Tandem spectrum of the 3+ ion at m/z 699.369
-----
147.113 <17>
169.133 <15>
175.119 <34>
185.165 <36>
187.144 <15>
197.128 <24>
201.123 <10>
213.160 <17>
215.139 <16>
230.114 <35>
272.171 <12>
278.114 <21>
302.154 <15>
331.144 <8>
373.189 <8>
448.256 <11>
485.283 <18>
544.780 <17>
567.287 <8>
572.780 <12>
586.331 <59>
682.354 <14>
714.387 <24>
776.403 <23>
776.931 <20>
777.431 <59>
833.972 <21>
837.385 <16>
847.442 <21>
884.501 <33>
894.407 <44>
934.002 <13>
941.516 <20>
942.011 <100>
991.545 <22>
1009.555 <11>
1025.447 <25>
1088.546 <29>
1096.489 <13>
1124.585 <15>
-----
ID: TQMQKELLDTELDLYKK (0.90)
Modifications: none; Formula: C92H154N22O31S; Cleavages seen: 4 of 16; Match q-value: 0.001; From protein: RNA-binding protein 26 (Rbm26, Q6NZN0); Organism: Mus musculus; Measured neutral mass: 2095.085 Da; Stretches of unproven order: T1-Q2, M3-L8, T10-K16
Peaks accounted for: 230.11 -> b2, 991.55 -> y8-H2O, 147.11 -> y1, 1124.59 -> y9, 934.00 -> y15++, 1009.56 -> y8

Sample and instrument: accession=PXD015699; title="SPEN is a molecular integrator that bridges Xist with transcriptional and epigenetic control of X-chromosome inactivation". Sample organism: Mus musculus. Experimental condition: material: nuclear extract; extract: GFP-trap immunoprecipitate. Proteolysis: trypsin. Recorded with HCD fragmentation (instrument: Q Exactive HF-X).